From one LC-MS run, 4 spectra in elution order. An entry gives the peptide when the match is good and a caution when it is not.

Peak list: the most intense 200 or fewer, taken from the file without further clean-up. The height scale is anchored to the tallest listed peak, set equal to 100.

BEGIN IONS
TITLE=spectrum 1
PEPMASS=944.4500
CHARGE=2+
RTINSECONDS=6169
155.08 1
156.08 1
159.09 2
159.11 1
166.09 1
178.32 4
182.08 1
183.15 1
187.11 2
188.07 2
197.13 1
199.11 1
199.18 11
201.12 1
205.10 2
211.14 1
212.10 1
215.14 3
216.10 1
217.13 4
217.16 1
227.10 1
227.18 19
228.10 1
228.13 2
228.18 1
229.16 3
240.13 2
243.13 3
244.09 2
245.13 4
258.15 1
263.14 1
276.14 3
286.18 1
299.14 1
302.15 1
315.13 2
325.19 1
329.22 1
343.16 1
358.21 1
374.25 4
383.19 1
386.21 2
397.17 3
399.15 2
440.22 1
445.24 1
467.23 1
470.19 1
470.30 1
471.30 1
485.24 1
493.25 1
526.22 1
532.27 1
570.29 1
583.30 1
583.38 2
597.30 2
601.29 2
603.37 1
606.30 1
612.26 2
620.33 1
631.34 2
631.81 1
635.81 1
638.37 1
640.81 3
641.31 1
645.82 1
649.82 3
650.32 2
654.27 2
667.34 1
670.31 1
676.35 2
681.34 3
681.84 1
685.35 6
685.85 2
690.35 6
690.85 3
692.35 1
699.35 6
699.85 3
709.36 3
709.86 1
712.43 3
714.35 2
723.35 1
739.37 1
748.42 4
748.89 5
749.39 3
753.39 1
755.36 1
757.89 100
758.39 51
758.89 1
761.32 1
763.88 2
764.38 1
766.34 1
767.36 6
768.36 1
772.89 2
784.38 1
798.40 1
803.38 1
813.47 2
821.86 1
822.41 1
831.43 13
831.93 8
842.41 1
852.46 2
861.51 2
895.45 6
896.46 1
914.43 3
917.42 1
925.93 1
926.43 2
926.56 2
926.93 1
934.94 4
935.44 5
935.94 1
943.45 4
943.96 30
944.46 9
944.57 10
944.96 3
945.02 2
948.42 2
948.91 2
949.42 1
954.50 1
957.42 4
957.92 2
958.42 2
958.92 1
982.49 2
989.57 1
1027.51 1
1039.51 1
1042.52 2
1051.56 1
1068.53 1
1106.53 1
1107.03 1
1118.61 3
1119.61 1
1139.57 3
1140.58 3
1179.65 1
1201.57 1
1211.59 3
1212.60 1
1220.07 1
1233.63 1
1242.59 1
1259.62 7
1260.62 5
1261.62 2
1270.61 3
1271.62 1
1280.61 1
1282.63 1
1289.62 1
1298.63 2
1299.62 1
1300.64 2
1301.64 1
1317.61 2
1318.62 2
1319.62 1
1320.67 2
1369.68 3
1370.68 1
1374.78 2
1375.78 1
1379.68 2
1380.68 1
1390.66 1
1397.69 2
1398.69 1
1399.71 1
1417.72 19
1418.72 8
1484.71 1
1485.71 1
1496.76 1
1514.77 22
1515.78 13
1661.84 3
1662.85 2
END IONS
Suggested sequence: GQKPNIDVTDAMVDQAW (prob. 90%)
Formula: C81H126N22O28S
Explained intensity: 5%
Measured neutral mass: 1886.885 Da
Interpreted peaks: imm. W = 159.09 | y1 = 205.10 | y2 = 276.14 | b11++ = 570.29 | b12++ = 635.81 | b6 = 638.37 | b7 = 753.39 | b16++ = 842.41 | b8 = 852.46 | b10 = 1068.53 | b11 = 1139.57 | b11 M+1 = 1140.58 | b12 = 1270.61 | b12 M+1 = 1271.62 | b13 = 1369.68 | b13 M+1 = 1370.68 | b14 = 1484.71 | b14 M+1 = 1485.71

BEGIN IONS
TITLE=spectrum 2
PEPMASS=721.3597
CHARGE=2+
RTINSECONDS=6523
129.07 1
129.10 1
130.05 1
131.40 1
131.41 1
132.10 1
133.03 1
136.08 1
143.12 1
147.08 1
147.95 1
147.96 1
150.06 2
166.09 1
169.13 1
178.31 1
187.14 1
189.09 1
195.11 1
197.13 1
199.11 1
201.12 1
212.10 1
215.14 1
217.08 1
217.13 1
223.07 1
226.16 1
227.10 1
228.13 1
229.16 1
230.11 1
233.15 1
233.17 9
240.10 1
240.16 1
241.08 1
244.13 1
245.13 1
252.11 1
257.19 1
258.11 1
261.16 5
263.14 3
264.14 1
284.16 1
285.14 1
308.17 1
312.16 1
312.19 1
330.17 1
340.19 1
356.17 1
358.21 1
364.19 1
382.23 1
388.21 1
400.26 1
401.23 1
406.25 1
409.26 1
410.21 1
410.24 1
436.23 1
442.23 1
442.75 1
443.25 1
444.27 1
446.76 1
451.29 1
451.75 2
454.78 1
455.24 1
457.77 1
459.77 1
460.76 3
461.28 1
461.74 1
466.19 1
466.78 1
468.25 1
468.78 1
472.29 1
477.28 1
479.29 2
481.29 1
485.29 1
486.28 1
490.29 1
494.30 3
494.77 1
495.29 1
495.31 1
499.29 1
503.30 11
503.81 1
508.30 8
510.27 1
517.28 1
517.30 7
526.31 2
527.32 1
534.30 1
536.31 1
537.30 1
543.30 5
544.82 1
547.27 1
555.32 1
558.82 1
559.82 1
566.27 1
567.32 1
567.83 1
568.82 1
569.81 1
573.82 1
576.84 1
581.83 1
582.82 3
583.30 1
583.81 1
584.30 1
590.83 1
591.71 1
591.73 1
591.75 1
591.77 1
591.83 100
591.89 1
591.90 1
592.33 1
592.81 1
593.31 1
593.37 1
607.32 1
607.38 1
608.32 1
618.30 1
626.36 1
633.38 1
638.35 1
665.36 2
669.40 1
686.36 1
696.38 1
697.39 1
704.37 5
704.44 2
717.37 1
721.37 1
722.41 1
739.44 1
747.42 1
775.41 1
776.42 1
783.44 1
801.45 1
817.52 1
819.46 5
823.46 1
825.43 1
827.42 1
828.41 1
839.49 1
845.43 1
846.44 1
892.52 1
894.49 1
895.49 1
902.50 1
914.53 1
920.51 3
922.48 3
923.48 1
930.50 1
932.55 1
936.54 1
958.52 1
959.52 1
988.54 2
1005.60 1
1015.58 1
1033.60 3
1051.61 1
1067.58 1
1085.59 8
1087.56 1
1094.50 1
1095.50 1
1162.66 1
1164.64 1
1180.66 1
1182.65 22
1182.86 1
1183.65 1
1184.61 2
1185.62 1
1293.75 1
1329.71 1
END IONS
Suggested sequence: EQPEIQVAHFPF (prob. 60%); something else (prob. 40%)
Measured neutral mass: 1440.705 Da
Interpreted peaks: y1 = 166.09 | a2 = 230.11 | b2-H2O = 240.10 | b2-NH3 = 241.08 | y2-H2O = 245.13 | b2 = 258.11 | y2 = 263.14 | y2 M+1 = 264.14 | y3 = 410.21 | b4-H2O = 466.19 | y4 = 547.27 | y10++ = 592.81 | y10++ M+1 = 593.31 | y5 = 618.30 | y6 = 717.37 | y7-NH3 = 828.41 | y7 = 845.43 | y7 M+1 = 846.44 | y8 = 958.52 | y8 M+1 = 959.52 | y9 = 1087.56 | y10 = 1184.61 | y10 M+1 = 1185.62

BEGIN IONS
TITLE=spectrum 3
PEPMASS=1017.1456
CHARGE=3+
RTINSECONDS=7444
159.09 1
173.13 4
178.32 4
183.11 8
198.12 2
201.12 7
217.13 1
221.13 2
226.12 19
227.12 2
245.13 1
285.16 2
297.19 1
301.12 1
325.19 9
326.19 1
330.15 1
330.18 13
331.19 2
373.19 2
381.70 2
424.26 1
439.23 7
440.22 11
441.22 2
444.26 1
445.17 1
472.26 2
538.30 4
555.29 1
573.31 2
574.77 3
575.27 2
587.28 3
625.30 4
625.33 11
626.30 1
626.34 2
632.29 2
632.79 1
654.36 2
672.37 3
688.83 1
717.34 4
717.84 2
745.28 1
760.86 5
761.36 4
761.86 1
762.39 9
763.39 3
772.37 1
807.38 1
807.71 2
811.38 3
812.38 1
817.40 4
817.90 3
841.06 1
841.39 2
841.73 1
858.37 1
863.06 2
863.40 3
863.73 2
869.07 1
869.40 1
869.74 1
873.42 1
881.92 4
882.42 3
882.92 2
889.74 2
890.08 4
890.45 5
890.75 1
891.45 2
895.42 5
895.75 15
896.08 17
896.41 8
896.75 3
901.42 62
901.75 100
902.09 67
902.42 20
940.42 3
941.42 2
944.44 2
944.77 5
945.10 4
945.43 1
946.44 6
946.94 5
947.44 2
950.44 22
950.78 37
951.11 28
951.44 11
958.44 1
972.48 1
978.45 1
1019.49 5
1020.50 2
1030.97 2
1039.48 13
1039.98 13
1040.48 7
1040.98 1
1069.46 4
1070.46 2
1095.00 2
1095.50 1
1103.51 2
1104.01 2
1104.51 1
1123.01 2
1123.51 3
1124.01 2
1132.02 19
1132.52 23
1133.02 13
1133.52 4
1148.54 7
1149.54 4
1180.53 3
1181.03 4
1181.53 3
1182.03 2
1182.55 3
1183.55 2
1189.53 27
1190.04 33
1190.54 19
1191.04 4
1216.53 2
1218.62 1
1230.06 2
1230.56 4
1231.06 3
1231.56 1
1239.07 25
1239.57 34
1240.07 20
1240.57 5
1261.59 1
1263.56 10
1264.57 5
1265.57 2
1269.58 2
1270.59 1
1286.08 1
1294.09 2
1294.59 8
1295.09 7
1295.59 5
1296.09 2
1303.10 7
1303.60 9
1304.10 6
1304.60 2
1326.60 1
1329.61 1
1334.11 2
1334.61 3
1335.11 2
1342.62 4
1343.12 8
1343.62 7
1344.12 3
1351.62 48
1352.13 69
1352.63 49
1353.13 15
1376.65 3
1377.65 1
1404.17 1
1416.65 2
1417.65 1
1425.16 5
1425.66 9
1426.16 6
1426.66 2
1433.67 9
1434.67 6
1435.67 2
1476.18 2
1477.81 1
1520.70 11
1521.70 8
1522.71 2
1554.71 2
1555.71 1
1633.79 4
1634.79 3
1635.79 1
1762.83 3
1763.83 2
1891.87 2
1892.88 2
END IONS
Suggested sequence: VTFPQVDGQWEELSGLDEEQHSVRTY (prob. 99%)
Formula: C134H197N35O47
Explained intensity: 89%
Measured neutral mass: 3048.415 Da
Interpreted peaks: imm. W = 159.09 | a2 = 173.13 | b2-H2O = 183.11 | PQ-CO internal = 198.12 | b2 = 201.12 | FP-CO internal = 217.13 | PQ internal = 226.12 | PQ internal M+1 = 227.12 | FP internal = 245.13 | DGQ internal = 301.12 | PQV internal = 325.19 | PQV internal M+1 = 326.19 | b3-H2O = 330.18 | b3-H2O M+1 = 331.19 | y6-NH3++ = 373.19 | y6++ = 381.70 | y3 = 439.23 | PQVD internal = 440.22 | PQVD internal M+1 = 441.22 | WEE internal = 445.17 | FPQV internal = 472.26 | y4 = 538.30 | b5-H2O = 555.29 | b5 = 573.31 | y9++ = 574.77 | y9++ M+1 = 575.27 | PQVDGQ internal = 625.30 | y5 = 625.33 | PQVDGQ internal M+1 = 626.30 | y5 M+1 = 626.34 | y10++ = 632.29 | y10++ M+1 = 632.79 | b6-H2O = 654.36 | b6 = 672.37 | y11++ = 688.83 | y12++ = 717.34 | y12++ M+1 = 717.84 | y13++ = 760.86 | y13++ M+1 = 761.36 | y13++ M+2 = 761.86 | y6 = 762.39 | y6 M+1 = 763.39 | y14++ = 817.40 | y14++ M+1 = 817.90 | y7-NH3 = 873.42 | y15++ = 881.92 | y15++ M+1 = 882.42 | y15++ M+2 = 882.92 | y7 = 890.45 | y7 M+1 = 891.45 | y23+++ = 901.42 | y23+++ M+1 = 901.75 | y23+++ M+2 = 902.09 | y23+++ M+3 = 902.42 | y16++ = 946.44 | y16++ M+1 = 946.94 | y16++ M+2 = 947.44 | y24+++ = 950.44 | y24+++ M+1 = 950.78 | y24+++ M+2 = 951.11 | y24+++ M+3 = 951.44 | b9 = 972.48 | y8 = 1019.49 | y8 M+1 = 1020.50 | y17-NH3++ = 1030.97 | y17++ = 1039.48 | y17++ M+1 = 1039.98 | y17++ M+2 = 1040.48 | y17++ M+3 = 1040.98 | y18-NH3++ = 1095.00 | y18-NH3++ M+1 = 1095.50 | y18++ = 1103.51 | y18++ M+1 = 1104.01 | y18++ M+2 = 1104.51 | y19-H2O++ = 1123.01 | y19-NH3++ = 1123.51 | y19-NH3++ M+1 = 1124.01 | y19++ = 1132.02 | y19++ M+1 = 1132.52 | y19++ M+2 = 1133.02 | y19++ M+3 = 1133.52 | y9 = 1148.54 | y9 M+1 = 1149.54 | y20-H2O++ = 1180.53 | y20-NH3++ = 1181.03 | y20-NH3++ M+1 = 1181.53 | y20-NH3++ M+2 = 1182.03 | y20++ = 1189.53 | y20++ M+1 = 1190.04 | y20++ M+2 = 1190.54 | y20++ M+3 = 1191.04 | y21-H2O++ = 1230.06 | y21-H2O++ M+1 = 1230.56 | y21-H2O++ M+2 = 1231.06 | y21-H2O++ M+3 = 1231.56 | y21++ = 1239.07 | y21++ M+1 = 1239.57 | y21++ M+2 = 1240.07 | y21++ M+3 = 1240.57 | y10 = 1263.56 | y10 M+1 = 1264.57 | y10 M+2 = 1265.57 | y22-H2O++ = 1294.09 | y22-NH3++ = 1294.59 | y22-NH3++ M+1 = 1295.09 | y22-NH3++ M+2 = 1295.59 | y22-NH3++ M+3 = 1296.09 | y22++ = 1303.10 | y22++ M+1 = 1303.60 | y22++ M+2 = 1304.10 | y22++ M+3 = 1304.60 | y23-H2O++ = 1342.62 | y23-NH3++ = 1343.12 | y23-NH3++ M+1 = 1343.62 | y23-NH3++ M+2 = 1344.12 | y23++ = 1351.62 | y23++ M+1 = 1352.13 | y23++ M+2 = 1352.63 | y23++ M+3 = 1353.13 | y11 = 1376.65 | y11 M+1 = 1377.65 | b12 = 1416.65 | b12 M+1 = 1417.65 | y24++ = 1425.16 | y24++ M+1 = 1425.66 | y24++ M+2 = 1426.16 | y24++ M+3 = 1426.66 | y12 = 1433.67 | y12 M+1 = 1434.67 | y12 M+2 = 1435.67 | y13 = 1520.70 | y13 M+1 = 1521.70 | y13 M+2 = 1522.71 | y14 = 1633.79 | y14 M+1 = 1634.79 | y14 M+2 = 1635.79 | y15 = 1762.83 | y15 M+1 = 1763.83 | y16 = 1891.87 | y16 M+1 = 1892.88

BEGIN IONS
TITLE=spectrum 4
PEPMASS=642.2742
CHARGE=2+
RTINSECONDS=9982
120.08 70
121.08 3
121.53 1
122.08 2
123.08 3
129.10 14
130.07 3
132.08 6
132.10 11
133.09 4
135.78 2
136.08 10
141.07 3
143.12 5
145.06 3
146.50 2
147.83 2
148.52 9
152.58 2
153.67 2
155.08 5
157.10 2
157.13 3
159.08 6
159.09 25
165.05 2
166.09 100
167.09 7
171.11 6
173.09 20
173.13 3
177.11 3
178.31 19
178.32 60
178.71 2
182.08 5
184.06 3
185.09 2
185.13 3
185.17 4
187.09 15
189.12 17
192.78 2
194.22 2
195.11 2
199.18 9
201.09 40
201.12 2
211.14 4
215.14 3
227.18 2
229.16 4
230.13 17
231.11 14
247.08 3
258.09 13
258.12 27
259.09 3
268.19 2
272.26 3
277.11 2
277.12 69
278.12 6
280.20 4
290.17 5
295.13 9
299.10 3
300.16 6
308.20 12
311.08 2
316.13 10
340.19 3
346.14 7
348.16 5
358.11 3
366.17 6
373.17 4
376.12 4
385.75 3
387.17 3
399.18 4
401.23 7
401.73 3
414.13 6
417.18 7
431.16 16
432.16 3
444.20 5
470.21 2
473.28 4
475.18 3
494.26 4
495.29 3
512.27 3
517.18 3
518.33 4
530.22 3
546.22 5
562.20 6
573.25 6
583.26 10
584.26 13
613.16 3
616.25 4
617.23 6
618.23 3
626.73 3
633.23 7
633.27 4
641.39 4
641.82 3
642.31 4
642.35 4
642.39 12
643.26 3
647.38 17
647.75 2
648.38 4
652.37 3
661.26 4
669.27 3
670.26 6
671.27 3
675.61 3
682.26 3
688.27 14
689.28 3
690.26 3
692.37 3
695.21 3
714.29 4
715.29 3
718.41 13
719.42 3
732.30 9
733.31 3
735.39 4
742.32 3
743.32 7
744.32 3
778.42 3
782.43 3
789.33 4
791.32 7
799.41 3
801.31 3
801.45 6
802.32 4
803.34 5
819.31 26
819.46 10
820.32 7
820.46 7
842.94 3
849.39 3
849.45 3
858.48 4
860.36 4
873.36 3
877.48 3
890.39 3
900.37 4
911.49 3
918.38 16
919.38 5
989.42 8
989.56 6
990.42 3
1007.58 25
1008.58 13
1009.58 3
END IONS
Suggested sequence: AWWEDMVAEF (prob. 99%)
Formula: C61H78N12O17S
Explained intensity: 41%
Measured neutral mass: 1282.534 Da
Interpreted peaks: imm. F = 120.08 | imm. F M+1 = 121.08 | imm. W = 159.09 | y1 = 166.09 | y1 M+1 = 167.09 | a2 = 230.13 | b2 = 258.12 | y2-H2O = 277.12 | y2-H2O M+1 = 278.12 | y2 = 295.13 | VAE internal = 300.16 | DMV internal = 346.14 | y3-H2O = 348.16 | EDM-H2O internal = 358.11 | y3 = 366.17 | EDM internal = 376.12 | DMVA internal = 417.18 | WED internal = 431.16 | WED internal M+1 = 432.16 | b3 = 444.20 | EDMV internal = 475.18 | WEDM internal = 562.20 | b4 = 573.25 | WWED internal = 617.23 | WWED internal M+1 = 618.23 | parent-H2O++ = 633.27 | b5-H2O = 670.26 | b5-H2O M+1 = 671.27 | b5 = 688.27 | b5 M+1 = 689.28 | a6 = 791.32 | b6-H2O = 801.31 | b6 = 819.31 | b6 M+1 = 820.32 | a7 = 890.39 | b7-H2O = 900.37 | b7 = 918.38 | b7 M+1 = 919.38 | b8 = 989.42 | b8 M+1 = 990.42

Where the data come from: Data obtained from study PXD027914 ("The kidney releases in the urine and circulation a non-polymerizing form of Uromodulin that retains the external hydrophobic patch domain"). Sampled organism(s): Homo sapiens. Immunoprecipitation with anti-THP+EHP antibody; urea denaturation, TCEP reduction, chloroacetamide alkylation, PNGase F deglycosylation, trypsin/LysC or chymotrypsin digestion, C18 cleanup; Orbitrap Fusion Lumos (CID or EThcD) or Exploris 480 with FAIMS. Protein digestion was performed with chymotrypsin. The peptide ions were fragmented by HCD.